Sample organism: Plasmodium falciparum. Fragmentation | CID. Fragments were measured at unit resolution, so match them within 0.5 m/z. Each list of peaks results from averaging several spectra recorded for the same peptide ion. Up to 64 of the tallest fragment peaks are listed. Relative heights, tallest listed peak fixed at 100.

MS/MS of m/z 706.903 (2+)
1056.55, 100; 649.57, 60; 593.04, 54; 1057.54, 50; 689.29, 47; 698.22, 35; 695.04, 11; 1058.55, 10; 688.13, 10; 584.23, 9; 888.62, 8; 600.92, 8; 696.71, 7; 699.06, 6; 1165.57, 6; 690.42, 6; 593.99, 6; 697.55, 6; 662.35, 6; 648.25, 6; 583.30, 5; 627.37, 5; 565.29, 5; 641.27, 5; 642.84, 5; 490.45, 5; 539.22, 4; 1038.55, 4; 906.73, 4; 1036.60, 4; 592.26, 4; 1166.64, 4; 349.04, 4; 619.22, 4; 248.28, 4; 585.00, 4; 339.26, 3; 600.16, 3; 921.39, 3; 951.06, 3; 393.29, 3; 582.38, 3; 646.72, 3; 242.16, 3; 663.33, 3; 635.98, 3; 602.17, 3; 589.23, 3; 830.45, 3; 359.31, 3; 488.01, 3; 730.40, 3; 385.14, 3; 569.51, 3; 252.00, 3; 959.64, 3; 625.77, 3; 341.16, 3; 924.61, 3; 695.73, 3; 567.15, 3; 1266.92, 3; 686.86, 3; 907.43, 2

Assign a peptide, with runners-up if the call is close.
  DLKPENILLETK (confident, 99%)

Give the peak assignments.
ion	m/z
y9	1056.55
y11^2	649.57
y10^2	593.04
y9 isotope	1057.54
p-18^2	698.22
y10-18^2 or y10-17^2	584.23
b10	1165.57
b5	583.30
b5-18	565.29
y4	490.45
y9-18	1038.55
b9	1036.60
y2	248.28
b3-18	339.26
y7	830.45
y8	959.64

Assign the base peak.
The ion y9 accounts for m/z 1056.55: the last 9 residues (PENILLETK), charge 1+.